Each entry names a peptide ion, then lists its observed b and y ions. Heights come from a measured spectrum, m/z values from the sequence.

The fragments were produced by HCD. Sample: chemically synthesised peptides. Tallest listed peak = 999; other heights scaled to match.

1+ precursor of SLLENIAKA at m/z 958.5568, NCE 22
402.271;170 = y4+,
516.314;220 = y5+,
557.293;370 = b5+,
670.377;999 = b6+,
741.414;839 = b7+,
869.509;509 = b8+

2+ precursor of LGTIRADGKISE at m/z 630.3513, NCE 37
148.060;320 = y1+,
171.113;260 = b2+,
235.092;470 = y2+,
272.160;70 = b3+,
456.767;90 = b9++,
513.309;370 = b10++,
541.346;50 = b5+,
556.825;120 = b11++,
727.410;380 = b7+,
784.431;200 = b8+,
912.526;999 = b9+,
1025.610;80 = b10+,
1146.611;40 = y11+

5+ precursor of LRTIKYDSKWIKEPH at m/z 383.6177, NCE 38
156.077;999 = y1+,
253.130;679 = y2+,
270.192;170 = b2+,
312.179;10 = y5++,
342.191;30 = y8+++,
371.240;230 = b3+,
382.172;50 = y3+,
405.219;20 = y6++,
445.758;60 = b7++,
469.266;10 = y7++,
484.324;150 = b4+,
510.267;90 = y4+,
553.322;30 = b9++,
612.419;170 = b5+,
623.351;50 = y5+,
775.482;10 = b6+,
809.430;10 = y6+,
890.509;30 = b7+

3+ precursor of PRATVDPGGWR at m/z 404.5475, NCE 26
175.119;60 = y1+,
213.627;50 = b4++,
254.161;60 = b2+,
263.161;30 = b5++,
286.651;979 = y5++,
320.674;410 = b6++,
325.198;20 = b3+,
344.164;60 = y6++,
361.198;30 = y2+,
397.711;20 = b8++,
418.220;190 = y3+,
426.246;380 = b4+,
475.241;799 = y4+,
525.314;270 = b5+,
572.294;999 = y5+,
640.341;859 = b6+,
687.321;40 = y6+